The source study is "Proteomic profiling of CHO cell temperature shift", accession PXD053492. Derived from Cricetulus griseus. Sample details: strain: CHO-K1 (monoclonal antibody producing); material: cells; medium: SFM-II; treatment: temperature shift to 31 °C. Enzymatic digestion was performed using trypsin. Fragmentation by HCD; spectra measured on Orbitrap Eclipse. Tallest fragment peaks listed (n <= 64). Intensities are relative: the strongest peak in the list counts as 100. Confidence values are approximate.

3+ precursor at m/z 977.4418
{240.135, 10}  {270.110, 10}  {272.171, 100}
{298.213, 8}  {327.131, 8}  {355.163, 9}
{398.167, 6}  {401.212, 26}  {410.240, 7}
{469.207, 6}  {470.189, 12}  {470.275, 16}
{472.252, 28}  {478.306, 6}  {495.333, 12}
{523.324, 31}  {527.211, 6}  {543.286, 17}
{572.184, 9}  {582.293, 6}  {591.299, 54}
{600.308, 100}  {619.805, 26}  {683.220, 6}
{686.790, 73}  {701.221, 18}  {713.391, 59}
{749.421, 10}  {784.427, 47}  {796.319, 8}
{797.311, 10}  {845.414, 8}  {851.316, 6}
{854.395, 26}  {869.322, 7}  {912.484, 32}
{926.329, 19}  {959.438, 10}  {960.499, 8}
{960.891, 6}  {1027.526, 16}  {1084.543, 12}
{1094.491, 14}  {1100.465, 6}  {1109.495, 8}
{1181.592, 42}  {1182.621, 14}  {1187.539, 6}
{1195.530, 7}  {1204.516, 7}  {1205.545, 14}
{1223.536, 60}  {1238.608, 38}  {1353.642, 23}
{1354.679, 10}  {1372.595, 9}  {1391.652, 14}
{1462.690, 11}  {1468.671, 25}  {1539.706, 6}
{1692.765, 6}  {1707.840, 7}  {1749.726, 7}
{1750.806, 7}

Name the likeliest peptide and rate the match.
ALLGPAPEDDDEPAADDGPGDQALGAAEPR (prob. 99%)

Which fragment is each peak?
y6 at 600.308, y2 at 272.171, b12 at 1223.536, y7 at 713.391, y12++ at 591.299, y8 at 784.427, y12 at 1181.592, y13 at 1238.608, y9 at 912.484, b6 at 523.324, y4 at 472.252, y13++ at 619.805, y3 at 401.212, y18++ at 854.395, y15 at 1468.671, y14 at 1353.642, internal PEDDDE at 701.221, y5 at 543.286, y10 at 1027.526, b12-H2O at 1205.545, b14 at 1391.652, b11 at 1094.491, internal PAADD at 470.189, y11 at 1084.543, b15 at 1462.690, internal PAA at 240.135, internal DGP at 270.110, b8 at 749.421, internal PEDDD at 572.184, internal PAAD at 355.163, b3 at 298.213, internal DGPG at 327.131, y24++ at 1204.516, b18 at 1749.726, internal PGDQA at 469.207, internal PGDQ at 398.167, y16 at 1539.706, y6-H2O at 582.293, internal PAADDG at 527.211

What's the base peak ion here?
The ion y6 accounts for m/z 600.308: the last 6 residues (GAAEPR), charge 1+.